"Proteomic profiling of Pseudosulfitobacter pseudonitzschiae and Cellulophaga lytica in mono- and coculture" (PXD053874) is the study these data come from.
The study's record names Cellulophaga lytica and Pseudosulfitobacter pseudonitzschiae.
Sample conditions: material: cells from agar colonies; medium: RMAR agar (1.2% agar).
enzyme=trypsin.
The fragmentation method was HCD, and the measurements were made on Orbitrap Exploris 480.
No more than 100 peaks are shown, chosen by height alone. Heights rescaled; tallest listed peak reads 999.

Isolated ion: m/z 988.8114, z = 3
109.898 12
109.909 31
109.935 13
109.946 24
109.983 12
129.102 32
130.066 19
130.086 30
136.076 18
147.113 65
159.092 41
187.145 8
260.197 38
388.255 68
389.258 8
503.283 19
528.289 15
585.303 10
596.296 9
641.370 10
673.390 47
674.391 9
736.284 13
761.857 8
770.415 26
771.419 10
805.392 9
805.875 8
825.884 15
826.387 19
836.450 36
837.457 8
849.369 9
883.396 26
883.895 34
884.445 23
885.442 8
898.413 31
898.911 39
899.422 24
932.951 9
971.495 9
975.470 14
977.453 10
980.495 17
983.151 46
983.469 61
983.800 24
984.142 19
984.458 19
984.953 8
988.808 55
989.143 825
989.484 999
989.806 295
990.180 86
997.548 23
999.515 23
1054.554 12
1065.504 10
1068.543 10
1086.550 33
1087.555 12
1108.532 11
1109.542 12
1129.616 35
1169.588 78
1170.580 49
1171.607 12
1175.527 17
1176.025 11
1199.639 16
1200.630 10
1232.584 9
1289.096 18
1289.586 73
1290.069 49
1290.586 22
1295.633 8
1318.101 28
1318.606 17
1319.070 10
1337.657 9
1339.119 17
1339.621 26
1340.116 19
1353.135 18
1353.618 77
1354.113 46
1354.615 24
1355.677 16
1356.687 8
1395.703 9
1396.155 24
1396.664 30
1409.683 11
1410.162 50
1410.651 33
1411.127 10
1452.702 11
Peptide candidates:
1. GSLNRIENLGDWSADDLSYYGLDGAIK with a sodium ion in place of a proton (+21.982 Da); the site is not settled [0.90]
Fragment annotation: 129.102 (y1-H2O); 130.086 (y1-NH3); 136.076 (Imm-Y); 147.113 (y1); 159.092 (Imm-W); 260.197 (y2); 388.255 (y4); 389.258 (y4 M+1); 503.283 (y5); 528.289 (b5); 585.303 (b11^2); 641.370 (b6); 673.390 (y7); 674.391 (y7 M+1); 761.857 (y14^2); 770.415 (b7); 771.419 (b7 M+1); 825.884 (b15^2); 826.387 (b15^2 M+1); 836.450 (y8); 837.457 (y8 M+1); 883.396 (b16^2); 883.895 (b16^2 M+1); 884.445 (b8); 885.442 (b8 M+1); 898.413 (y16^2); 898.911 (y16^2 M+1); 988.808 (prec^3); 997.548 (b9); 999.515 (y9); 1054.554 (b10); 1068.543 (y10-H2O); 1086.550 (y10); 1087.555 (y10 M+1); 1169.588 (b11); 1199.639 (y11); 1289.096 (b23^2); 1337.657 (b12-H2O); 1355.677 (b12); 1356.687 (b12 M+1)